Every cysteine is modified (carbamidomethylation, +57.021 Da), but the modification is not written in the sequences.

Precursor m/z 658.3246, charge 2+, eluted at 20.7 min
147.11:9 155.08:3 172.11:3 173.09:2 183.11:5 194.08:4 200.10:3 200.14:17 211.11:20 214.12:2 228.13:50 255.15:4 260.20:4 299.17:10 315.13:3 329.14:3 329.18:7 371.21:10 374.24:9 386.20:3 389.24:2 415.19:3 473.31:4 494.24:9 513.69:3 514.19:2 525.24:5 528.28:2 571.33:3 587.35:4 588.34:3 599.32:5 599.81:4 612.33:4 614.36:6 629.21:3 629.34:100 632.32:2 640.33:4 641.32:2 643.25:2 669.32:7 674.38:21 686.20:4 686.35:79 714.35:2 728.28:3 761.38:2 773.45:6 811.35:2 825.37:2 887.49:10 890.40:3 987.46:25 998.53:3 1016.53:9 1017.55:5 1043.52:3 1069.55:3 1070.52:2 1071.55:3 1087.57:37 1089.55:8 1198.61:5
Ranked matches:
1) NLTPEEENELK | 0.99
PTMs: none; Chemical formula: C55H90N14O23; Precursor error: +3.3 ppm; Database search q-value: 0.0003; Termini: one end was not made by the enzyme; Order not fixed by the main ion series: N1-L2, E7-N8
Peaks accounted for:
147.11 y1
200.14 a2
211.11 b2-NH3
228.13 b2
260.20 y2
329.18 b3
389.24 y3
494.24 y8++
632.32 y5
728.28 PEEENE internal
761.38 y6
890.40 y7
987.46 y8
1070.52 y9-H2O

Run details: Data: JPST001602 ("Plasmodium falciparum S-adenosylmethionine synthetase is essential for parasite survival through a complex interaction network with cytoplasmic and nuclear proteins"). Sample conditions: organism: Plasmodium falciparum; strain: NF54; extract: streptavidin pull-down of biotinylated proteins; method: nanoLC-MS/MS Orbitrap Exploris 480 DDA positive mode. Digestion was done with trypsin. The method of fragmentation was HCD.